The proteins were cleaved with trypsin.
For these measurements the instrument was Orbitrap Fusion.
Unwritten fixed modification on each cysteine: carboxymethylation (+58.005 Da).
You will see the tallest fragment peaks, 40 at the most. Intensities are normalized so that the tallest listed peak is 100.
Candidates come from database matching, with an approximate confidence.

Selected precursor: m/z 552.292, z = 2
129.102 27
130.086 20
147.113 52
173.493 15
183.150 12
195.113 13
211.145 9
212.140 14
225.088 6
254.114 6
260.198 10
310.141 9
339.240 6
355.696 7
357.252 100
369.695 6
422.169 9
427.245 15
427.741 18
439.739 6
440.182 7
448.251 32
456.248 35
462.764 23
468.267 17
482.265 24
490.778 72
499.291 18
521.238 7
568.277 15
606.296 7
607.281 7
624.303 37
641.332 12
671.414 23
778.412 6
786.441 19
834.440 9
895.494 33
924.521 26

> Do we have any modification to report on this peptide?
Yes. Modification(s): acetylation on the N-terminus and oxidation on M1.

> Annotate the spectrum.
y1-H2O (129.102), y1-NH3 (130.086), y1 (147.113), y2 (260.198), y3-H2O (339.240), y3 (357.252), y6 (671.414), y7 (786.441)

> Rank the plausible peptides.
(ac)-M(ox)KDNTVPLK
Match confidence: confident
Close rivals: none

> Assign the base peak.
You are looking at y3 at m/z 357.252, which corresponds to the last 3 residues (PLK), charge 1+.